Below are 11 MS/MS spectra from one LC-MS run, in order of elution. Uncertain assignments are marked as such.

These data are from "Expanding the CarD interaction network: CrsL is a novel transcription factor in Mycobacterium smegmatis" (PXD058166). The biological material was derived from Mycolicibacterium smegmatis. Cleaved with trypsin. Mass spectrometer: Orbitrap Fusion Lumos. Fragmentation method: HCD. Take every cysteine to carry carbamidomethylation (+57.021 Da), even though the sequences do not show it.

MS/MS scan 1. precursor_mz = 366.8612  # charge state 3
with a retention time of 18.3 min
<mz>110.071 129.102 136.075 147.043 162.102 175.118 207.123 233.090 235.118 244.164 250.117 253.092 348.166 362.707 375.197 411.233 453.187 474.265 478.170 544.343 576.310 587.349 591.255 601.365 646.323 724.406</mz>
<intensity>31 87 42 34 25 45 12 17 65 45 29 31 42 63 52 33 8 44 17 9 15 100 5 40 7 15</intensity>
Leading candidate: NYPHLVAER
Estimated confidence: confident
Not ruled out: none found
Calculated mass: 1097.5618 Da
Residues whose order the peaks leave open: N1-Y2, A7-E8
Fragment assignments: 110.071: H immonium; 136.075: Y immonium; 175.118: y1; 207.123: int. PH-CO; 235.118: int. PH; 250.117: a2; 362.707: y6 2+; 375.197: y3; 411.233: y7 2+; 474.265: y4; 587.349: y5; 724.406: y6

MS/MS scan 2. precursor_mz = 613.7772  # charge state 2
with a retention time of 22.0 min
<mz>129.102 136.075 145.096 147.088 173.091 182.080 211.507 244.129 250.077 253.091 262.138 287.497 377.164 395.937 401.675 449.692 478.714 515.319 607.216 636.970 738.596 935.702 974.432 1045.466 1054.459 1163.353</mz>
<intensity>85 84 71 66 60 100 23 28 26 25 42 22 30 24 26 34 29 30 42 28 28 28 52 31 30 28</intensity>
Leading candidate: TAALDRCDAAY
Estimated confidence: probable
Not ruled out: none found
Calculated mass: 1225.5397 Da
Residues whose order the peaks leave open: T1-A2, L4-A9
Fragment assignments: 136.075: Y immonium; 145.096: a2; 173.091: b2; 182.080: y1; 244.129: b3; 478.714: b9-H2O 2+; 974.432: b9; 1045.466: b10; 1054.459: y9

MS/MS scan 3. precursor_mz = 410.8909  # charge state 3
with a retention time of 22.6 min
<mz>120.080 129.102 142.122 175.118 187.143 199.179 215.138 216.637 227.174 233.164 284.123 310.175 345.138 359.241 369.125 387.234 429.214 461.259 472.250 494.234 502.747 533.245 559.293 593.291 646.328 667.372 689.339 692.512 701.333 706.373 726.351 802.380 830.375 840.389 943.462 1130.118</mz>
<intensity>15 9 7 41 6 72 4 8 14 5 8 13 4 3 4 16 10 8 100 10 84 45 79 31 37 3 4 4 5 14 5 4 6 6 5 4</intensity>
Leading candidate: ILFNRDPAER
Estimated confidence: confident
Not ruled out: none found
Calculated mass: 1229.6517 Da
Residues whose order the peaks leave open: N4-D6, P7-E9
Fragment assignments: 120.080: F immonium; 175.118: y1; 199.179: a2; 227.174: b2; 284.123: int. DPA; 429.214: y7 2+; 472.250: y4; 494.234: y8-NH3 2+; 502.747: y8 2+; 533.245: int. FNRD; 559.293: y9 2+; 726.351: y6-NH3; 840.389: y7-NH3

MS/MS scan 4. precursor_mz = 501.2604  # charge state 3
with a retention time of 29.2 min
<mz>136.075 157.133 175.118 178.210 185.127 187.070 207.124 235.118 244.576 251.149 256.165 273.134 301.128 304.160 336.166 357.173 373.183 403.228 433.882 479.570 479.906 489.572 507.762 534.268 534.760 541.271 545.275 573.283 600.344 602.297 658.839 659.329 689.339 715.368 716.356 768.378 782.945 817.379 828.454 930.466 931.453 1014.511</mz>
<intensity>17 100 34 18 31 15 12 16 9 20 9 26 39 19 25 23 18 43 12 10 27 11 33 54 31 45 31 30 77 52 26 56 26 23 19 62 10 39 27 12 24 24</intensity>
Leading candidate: AIATMGELDPEKAR
Estimated confidence: confident
Not ruled out: none found
Calculated mass: 1500.7606 Da
Residues whose order the peaks leave open: A1-I2, P10-A13
Fragment assignments: 157.133: a2; 175.118: y1; 185.127: b2; 256.165: b3; 507.762: y9 2+; 545.275: b6; 573.283: y10 2+; 600.344: y5; 659.329: y12 2+; 715.368: y6; 828.454: y7; 1014.511: y9
Apparently also in the isolation window: SERPAFELHYPHMVER, charge 4, m/z 500.25; its peaks: 304.160: y2; 373.183: b3; 403.228: y3; 534.268: y4; 541.271: b5; 768.378: y6; 817.379: b7; 930.466: b8

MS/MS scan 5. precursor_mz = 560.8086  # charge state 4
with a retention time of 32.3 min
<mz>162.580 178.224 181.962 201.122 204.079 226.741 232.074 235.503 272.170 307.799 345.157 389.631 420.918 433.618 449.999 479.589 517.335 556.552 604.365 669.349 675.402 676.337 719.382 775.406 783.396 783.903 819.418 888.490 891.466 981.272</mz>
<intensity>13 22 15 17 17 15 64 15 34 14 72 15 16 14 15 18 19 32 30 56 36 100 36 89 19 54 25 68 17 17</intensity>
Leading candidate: HNKVYEAPRELVEASGVTLK
Estimated confidence: probable
Not ruled out: none found
Calculated mass: 2239.1961 Da
Residues whose order the peaks leave open: H1-L11, G16-K20
Fragment assignments: 479.589: b12 3+; 517.335: y5; 556.552: parent-NH3 4+; 604.365: y6; 669.349: b11 2+; 675.402: y7; 783.396: b13 2+
Apparently also in the isolation window: CAIVFQEPR, charge 2, m/z 560.29; its peaks: 232.074: b2; 272.170: y2; 345.157: b3; 676.337: y5; 775.406: y6; 888.490: y7

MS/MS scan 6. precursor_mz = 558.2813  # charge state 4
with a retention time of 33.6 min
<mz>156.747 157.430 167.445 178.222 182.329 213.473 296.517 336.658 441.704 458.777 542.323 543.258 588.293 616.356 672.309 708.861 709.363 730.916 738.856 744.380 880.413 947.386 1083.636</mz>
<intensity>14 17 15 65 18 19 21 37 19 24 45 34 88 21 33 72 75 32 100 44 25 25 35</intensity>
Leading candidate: QAGMQVGAAGALSGVAEYEKHR
Estimated confidence: possible
Not ruled out: none found
Fragment assignments: 588.293: y10 2+; 672.309: b7; 708.861: y13 2+; 709.363: y13 2+ isotope; 744.380: y14 2+

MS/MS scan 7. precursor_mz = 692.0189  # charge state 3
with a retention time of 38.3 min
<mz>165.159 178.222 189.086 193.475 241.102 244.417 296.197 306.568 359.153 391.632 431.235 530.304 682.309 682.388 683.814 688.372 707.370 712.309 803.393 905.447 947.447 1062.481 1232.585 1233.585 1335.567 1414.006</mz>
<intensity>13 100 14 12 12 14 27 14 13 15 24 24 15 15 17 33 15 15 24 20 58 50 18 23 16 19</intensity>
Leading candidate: STSTAPVVVGIDGSDSAVNAAR
Estimated confidence: probable
Not ruled out: none found
Calculated mass: 2073.0338 Da
Residues whose order the peaks leave open: S1-T2, S3-V9, G10-I11, G13-S14, S16-A17, N19-R22
Fragment assignments: 189.086: b2; 296.197: int. PVV; 359.153: b4-H2O; 431.235: y4; 530.304: y5; 688.372: y7; 803.393: y8; 947.447: y10; 1062.481: y11; 1232.585: y13; 1233.585: y13 isotope

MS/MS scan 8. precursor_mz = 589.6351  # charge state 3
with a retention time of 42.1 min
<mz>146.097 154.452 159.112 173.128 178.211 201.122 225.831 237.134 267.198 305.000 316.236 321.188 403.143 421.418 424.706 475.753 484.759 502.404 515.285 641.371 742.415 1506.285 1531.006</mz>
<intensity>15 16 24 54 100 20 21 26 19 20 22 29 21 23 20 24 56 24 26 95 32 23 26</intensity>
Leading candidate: QILDDDVPETPLQQR
Estimated confidence: possible
Not ruled out: none found
Fragment assignments: 321.188: y5 2+; 475.753: y8-H2O 2+; 484.759: y8 2+; 641.371: y5; 742.415: y6

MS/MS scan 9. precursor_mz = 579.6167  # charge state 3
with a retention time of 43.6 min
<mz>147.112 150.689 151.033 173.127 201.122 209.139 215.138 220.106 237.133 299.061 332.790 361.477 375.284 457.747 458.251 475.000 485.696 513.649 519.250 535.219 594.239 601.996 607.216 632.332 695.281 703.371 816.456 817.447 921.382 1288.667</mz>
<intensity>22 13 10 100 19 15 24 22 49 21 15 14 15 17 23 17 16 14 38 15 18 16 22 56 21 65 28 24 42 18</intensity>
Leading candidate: ISYDTDPELALENTR
Estimated confidence: probable
Not ruled out: none found
Calculated mass: 1735.8265 Da
Residues whose order the peaks leave open: I1-S2, Y3-D6, P7-E8, E12-R15
Fragment assignments: 173.127: a2; 201.122: b2; 519.250: y4; 632.332: y5; 695.281: b6; 703.371: y6; 816.456: y7; 921.382: b8

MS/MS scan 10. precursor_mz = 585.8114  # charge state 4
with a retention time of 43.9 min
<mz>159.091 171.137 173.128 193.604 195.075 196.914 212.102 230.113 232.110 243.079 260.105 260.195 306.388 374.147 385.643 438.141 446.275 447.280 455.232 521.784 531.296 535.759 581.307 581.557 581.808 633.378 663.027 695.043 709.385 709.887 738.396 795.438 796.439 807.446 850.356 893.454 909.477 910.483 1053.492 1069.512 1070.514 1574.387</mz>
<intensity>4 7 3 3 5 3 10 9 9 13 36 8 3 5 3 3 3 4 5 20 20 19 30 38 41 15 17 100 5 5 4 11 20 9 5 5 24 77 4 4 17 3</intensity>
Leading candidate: QEPSERPVGWLSGSCLLLRR
Estimated confidence: possible
Not ruled out: none found
Fragment assignments: 159.091: W immonium; 230.113: a2; 531.296: y9 2+; 581.307: parent-H2O 4+; 581.557: parent-NH3 4+; 581.808: parent-NH3 4+ isotope; 695.043: y18 3+; 709.385: y12 2+; 709.887: y12 2+ isotope; 807.446: y14 2+
Apparently also in the isolation window: VCNYVSWIK, charge 2, m/z 584.79; its peaks: 260.105: b2; 260.195: y2; 374.147: b3; 446.275: y3; 795.438: y6; 909.477: y7; 1069.512: y8

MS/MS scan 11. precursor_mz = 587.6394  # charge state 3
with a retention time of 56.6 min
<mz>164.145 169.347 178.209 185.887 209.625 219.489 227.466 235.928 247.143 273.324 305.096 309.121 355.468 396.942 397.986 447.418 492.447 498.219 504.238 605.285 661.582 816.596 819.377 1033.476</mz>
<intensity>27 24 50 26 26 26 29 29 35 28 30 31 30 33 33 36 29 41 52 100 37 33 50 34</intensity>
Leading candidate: VFLLSPADVDVTAEER
Estimated confidence: probable
Not ruled out: none found
Calculated mass: 1759.8992 Da
Residues whose order the peaks leave open: V1-F2, L3-A7, D8-V9, D10-V11, A13-R16
Fragment assignments: 247.143: b2; 498.219: int. PADVD; 504.238: y4; 605.285: y5; 819.377: y7; 1033.476: y9